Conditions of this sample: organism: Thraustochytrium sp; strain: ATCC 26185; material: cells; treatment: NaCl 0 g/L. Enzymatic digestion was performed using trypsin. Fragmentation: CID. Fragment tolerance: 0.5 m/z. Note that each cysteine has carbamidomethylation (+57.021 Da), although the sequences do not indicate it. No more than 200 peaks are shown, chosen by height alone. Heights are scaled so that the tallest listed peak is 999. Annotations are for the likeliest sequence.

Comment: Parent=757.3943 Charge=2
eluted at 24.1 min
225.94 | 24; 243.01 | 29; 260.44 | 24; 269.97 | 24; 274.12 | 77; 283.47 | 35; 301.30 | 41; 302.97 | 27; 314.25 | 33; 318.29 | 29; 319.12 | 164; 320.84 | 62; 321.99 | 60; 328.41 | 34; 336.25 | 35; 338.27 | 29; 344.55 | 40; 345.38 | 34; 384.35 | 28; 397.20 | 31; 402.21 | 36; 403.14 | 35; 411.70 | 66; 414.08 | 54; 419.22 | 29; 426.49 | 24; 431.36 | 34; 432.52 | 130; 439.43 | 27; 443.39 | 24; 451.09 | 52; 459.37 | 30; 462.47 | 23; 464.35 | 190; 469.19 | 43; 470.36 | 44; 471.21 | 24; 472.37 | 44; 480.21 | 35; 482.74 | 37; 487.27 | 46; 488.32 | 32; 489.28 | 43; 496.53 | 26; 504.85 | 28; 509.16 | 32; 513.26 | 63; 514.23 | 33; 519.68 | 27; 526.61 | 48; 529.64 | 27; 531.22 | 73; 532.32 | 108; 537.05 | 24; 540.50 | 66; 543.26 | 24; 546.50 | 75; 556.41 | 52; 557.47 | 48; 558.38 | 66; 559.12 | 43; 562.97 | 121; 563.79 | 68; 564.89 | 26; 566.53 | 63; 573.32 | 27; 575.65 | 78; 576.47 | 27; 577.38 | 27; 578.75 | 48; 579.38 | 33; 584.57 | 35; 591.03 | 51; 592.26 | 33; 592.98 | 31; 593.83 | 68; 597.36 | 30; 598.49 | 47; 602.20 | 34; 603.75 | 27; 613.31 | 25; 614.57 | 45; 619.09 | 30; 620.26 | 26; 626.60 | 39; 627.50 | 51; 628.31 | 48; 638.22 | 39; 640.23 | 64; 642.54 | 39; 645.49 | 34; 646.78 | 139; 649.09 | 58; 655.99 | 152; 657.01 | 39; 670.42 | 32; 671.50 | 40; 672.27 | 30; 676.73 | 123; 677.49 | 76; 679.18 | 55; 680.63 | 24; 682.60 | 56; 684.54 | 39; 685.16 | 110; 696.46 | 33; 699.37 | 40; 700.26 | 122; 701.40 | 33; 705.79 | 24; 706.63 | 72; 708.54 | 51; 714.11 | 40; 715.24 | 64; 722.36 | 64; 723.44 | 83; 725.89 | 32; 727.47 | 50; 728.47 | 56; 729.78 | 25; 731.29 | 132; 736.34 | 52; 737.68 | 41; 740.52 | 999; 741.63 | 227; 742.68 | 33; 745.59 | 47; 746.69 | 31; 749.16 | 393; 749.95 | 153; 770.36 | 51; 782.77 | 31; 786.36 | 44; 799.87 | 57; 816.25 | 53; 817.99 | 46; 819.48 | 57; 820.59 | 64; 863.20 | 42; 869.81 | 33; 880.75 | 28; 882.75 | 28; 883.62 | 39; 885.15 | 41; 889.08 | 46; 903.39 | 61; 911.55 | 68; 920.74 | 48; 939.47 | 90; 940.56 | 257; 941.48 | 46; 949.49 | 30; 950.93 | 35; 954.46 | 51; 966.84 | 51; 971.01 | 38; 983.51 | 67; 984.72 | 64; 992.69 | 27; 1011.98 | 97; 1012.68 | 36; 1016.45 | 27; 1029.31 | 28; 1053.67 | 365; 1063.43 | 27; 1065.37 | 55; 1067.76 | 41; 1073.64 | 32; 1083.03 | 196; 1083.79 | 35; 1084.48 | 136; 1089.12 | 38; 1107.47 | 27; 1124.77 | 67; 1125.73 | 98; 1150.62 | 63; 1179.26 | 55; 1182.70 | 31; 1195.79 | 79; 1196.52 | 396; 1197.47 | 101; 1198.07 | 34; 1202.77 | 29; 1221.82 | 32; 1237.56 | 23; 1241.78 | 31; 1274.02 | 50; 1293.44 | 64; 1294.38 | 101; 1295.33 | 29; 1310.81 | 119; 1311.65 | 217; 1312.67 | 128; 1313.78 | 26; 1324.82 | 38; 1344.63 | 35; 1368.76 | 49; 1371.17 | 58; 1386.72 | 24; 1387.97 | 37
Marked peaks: y3 or b4 319.12; y4 432.52; y11++ 562.97; b14 1310.81; y9 939.47; y11 1124.77; b11 983.51; b7-NH3 558.38; y7 745.59
Candidate: FGGGANAGHTLVIDGK (fairly confident, 95%)
Mods: none | Chemical formula: C66H104N20O21 | Calculated monoisotopic mass: 1512.7685 Da | Precursor error: +3.7 ppm | Share of listed intensity explained: 7% | Cleavages seen: 6 of 15 | Neutral mass: 1512.774 Da